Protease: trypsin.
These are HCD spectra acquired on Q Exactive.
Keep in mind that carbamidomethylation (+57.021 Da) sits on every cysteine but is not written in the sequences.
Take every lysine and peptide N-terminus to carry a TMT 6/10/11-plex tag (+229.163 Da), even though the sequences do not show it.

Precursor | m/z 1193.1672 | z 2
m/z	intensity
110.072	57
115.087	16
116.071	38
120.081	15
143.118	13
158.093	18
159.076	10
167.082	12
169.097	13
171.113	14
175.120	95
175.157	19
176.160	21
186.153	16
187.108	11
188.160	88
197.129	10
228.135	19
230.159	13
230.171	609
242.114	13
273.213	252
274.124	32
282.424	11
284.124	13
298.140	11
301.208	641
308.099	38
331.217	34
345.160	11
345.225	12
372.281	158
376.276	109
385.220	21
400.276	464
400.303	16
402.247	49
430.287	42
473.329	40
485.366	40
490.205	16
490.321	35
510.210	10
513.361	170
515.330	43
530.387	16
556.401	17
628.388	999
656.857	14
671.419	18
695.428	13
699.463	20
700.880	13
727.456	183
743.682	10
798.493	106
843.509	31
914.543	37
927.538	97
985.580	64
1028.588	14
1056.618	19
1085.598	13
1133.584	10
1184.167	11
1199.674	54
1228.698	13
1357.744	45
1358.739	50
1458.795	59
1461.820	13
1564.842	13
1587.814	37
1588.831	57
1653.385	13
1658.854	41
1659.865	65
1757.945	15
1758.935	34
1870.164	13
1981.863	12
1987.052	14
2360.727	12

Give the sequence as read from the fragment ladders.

The precursor is at m/z 1193.1672, its charge is 2+, and its neutral mass is 2384.320 Da.

y series, read from the C-terminus, beginning at water plus a proton (19.018):
y1 175.120: +156.102 = R
y3 345.225: +170.105 = a gap consistent with A + V, or G + L/I
y4 402.247: +57.022 = G
y5 515.330: +113.083 = L/I
y? 671.419: +156.089 = a gap consistent with R, or G + V
y? 843.509: +172.090 = a gap consistent with A + T
y? 914.543: +71.034 = A
y? 985.580: +71.037 = A
y? 1056.618: +71.038 = A
y? 1199.674: +143.056 = E(+14.02)
y? 1357.744: +158.070 = a gap consistent with A + S, or G + T
y? 1458.795: +101.051 = T
y? 1757.945: +299.150 = a gap consistent with L/I + W
Last y -> MH+ (whole peptide): 627.38 = a gap, left open

b ladder from the N-terminus, baseline proton = 1.007:
b1 301.208: +300.201 = A with the terminal +229.16
b2 400.276: +99.068 = V
b3 513.361: +113.085 = L/I
b4 628.388: +115.027 = D
b5 727.456: +99.068 = V
b6 798.493: +71.037 = A
b7 927.538: +129.045 = E
b8 1028.588: +101.050 = T
b9 1085.598: +57.010 = G

Across the two ladders, b 1085.598 to the complement of y 1199.674: 101.06 = T

These steps get as far as AVLDVAETGTE(me)AAA[172.090 Da][156.089 Da]LG[170.105 Da]R, leaving the gaps open. I and L are not distinguished.

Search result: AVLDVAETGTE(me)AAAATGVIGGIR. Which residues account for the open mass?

172.090 = AT (calculated 172.085)
156.089 = GV (calculated 156.090)
170.105 = GI (calculated 170.106)
The whole peptide comes to 2384.311 Da, against 2384.320 measured.

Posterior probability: 90%
Explained peaks: 175.12 = y1, 345.23 = y3, 402.25 = y4, 515.33 = y5, 671.42 = y7, 843.51 = y9, 914.54 = y10, 985.58 = y11, 1056.62 = y12, 1199.67 = y13, 1357.74 = y15, 1458.80 = y16, 1757.95 = y19, 301.21 = b1, 400.28 = b2, 513.36 = b3, 628.39 = b4, 727.46 = b5, 798.49 = b6, 927.54 = b7, 1028.59 = b8, 1085.60 = b9, 158.09 = y1-NH3, 385.22 = y4-NH3, 273.21 = a1, 372.28 = a2, 485.37 = a3, 699.46 = a5, 1184.17 = precursor-H2O²⁺, 143.12 = VA-CO internal, 159.08 = TG internal, 171.11 = VA internal, 228.14 = IGG internal, 230.17 = intact tag, 1358.74 = y15 M+1